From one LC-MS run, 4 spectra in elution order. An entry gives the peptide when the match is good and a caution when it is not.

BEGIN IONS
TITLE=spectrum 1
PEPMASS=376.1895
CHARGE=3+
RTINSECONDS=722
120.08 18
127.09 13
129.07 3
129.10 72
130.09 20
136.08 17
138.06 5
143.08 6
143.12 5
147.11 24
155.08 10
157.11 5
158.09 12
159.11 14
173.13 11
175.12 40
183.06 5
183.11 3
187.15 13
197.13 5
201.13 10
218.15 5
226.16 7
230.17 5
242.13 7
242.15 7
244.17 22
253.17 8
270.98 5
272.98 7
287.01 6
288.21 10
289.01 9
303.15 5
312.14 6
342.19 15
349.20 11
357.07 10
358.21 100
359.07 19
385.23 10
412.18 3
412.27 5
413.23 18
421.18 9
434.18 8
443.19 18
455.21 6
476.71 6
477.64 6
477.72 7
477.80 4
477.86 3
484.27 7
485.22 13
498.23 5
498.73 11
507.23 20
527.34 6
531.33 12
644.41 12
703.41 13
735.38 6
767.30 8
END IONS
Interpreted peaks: no ion series assigned
Top hit: none found

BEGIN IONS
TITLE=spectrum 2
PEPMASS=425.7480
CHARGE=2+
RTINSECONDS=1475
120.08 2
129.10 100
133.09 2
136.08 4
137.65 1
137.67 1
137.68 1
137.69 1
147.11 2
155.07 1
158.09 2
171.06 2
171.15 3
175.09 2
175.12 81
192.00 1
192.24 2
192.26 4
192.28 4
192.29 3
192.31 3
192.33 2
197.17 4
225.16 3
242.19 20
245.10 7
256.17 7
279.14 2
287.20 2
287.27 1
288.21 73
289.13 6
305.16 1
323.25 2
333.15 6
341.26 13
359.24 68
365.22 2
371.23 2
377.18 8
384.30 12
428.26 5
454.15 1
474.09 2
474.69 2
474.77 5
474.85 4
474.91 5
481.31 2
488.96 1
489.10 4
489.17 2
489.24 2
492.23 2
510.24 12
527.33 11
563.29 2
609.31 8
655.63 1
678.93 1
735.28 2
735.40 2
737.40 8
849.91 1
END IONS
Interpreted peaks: no ion series assigned
Top hit: unknown

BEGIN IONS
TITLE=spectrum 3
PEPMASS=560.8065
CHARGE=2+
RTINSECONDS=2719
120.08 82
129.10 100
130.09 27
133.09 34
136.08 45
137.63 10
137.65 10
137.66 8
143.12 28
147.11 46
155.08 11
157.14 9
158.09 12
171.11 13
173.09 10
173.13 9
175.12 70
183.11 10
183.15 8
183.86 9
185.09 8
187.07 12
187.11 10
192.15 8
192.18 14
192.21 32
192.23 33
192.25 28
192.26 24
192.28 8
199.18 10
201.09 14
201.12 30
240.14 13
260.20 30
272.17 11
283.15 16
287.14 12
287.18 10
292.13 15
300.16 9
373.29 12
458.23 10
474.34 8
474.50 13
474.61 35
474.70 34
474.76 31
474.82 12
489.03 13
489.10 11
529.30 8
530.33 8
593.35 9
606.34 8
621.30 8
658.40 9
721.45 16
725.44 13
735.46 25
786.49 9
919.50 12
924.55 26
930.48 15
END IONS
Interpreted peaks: no ion series assigned
Top hit: not identified

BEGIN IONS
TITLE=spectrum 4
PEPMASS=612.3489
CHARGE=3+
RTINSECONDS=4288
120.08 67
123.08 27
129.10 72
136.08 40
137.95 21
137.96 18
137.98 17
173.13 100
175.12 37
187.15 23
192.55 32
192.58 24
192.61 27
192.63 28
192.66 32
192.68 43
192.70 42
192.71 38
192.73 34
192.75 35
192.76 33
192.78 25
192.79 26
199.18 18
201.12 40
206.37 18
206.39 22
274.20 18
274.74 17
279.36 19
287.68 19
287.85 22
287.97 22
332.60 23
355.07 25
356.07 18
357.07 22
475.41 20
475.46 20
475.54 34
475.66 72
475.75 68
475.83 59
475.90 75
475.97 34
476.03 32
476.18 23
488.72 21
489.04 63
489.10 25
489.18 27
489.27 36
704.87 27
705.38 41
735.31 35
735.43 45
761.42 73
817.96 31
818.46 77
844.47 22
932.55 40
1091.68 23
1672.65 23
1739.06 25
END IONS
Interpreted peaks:
120.08 → imm F
173.13 → a2+
175.12 → y1+
201.12 → b2+
704.87 → y12++
705.38 → y12++ iso1
761.42 → y13++
817.96 → y14++
818.46 → b7-H2O+
Top hit: SLLIDFFRGPTVSNIR - 80%

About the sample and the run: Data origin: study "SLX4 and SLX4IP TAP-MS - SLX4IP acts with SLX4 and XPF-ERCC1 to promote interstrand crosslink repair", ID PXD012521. Sample origin: Homo sapiens. Experimental condition: strain: HEK293T; material: cells; genotype: stable expression of C-terminal SFB-tagged SLX4IP; treatment: mitomycin C; dose: 100 ng/ml; time: 24 h; extract: tandem affinity purification (streptavidin and S-protein beads). Protease used: trypsin. These are HCD spectra acquired on Q Exactive.